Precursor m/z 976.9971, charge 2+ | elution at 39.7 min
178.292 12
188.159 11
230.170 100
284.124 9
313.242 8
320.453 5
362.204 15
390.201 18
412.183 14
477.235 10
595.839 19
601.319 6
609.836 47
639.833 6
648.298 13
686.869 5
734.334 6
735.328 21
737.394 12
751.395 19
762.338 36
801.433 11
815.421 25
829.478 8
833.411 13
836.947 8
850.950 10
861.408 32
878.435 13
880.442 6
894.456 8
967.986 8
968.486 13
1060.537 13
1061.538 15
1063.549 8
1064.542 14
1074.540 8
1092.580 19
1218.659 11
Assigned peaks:
m/z 735.33: y7
m/z 1092.58: y8
m/z 390.20: b1
m/z 477.24: b2
m/z 648.30: b4
m/z 762.34: b5
m/z 861.41: b6
m/z 1218.66: b7
m/z 609.84: b7^2
m/z 686.87: b9^2
m/z 751.40: b10^2
m/z 815.42: b11^2
m/z 850.95: b12^2
m/z 894.46: b13^2
m/z 601.32: b7-NH3^2
m/z 362.20: a1
m/z 833.41: a6
m/z 967.99: prec-H2O^2
m/z 968.49: prec-NH3^2
m/z 284.12: int. PGE
m/z 412.18: int. PGEQ
m/z 230.17: cleaved tag
Best candidate: [TMT6plex]-C[Carbamidomethyl]SGNNVK[TMT6plex]PGEQASF - 99%
Modifications: a TMT 6/10/11-plex tag on the N-terminus, carbamidomethylation on C1 and a TMT 6/10/11-plex tag on K7 | Elemental formula: C77[13C]8H135N21[15N]2O27S | Theoretical neutral mass: 1951.9828 Da | Precursor error: -1.6 ppm | Share of listed intensity explained: 71% | Backbone bonds with an ion: 11 of 13 | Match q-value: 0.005 | Taxon: Mus musculus | Peptide ends: one end was not made by the enzyme | Order not fixed by the main ion series: G3-N4, P8-G9

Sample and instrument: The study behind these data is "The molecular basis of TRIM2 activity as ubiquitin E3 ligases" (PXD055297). Organisms in this study: Homo sapiens and Mus musculus. The sample: method: TMT isobaric labelling, high pH reversed-phase fractionation, nanoLC-MS/MS DDA; fraction: fraction 10. Protease for the digest: trypsin. Fragmentation was carried out by HCD.